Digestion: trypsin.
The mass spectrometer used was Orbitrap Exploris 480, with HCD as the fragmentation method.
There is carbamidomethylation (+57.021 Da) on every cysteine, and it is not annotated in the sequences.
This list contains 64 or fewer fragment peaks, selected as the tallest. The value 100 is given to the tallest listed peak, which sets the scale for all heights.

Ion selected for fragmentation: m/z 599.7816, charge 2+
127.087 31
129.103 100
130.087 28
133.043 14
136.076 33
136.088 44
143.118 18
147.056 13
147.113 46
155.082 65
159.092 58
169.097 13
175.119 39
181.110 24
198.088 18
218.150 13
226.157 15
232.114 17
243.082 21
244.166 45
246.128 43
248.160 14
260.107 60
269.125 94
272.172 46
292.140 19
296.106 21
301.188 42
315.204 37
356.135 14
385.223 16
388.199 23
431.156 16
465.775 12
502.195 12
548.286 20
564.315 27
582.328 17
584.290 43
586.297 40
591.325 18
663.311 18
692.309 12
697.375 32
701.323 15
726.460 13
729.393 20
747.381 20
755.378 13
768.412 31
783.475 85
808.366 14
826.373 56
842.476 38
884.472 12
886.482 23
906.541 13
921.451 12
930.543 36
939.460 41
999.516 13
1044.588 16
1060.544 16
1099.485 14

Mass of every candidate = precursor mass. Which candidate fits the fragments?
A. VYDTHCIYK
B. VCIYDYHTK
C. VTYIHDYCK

Answer: B (VCIYDYHTK). Totals of matched b and y ions: 2 for A, 9 for B and 2 for C.

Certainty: 0.99
Annotated peaks: 147.113 (y1 +K) | 248.160 (y2 +T) | 385.223 (y3 +H) | 548.286 (y4 +Y) | 663.311 (y5 +D) | 826.373 (y6 +Y) | 939.460 (y7 +I) | 1099.485 (y8 +C) | 260.107 (b2 +VC) | 129.103 (y1-H2O) | 130.087 (y1-NH3) | 808.366 (y6-H2O) | 921.451 (y7-H2O) | 232.114 (a2) | 133.043 (imm. C(cam)) | 136.076 (imm. Y)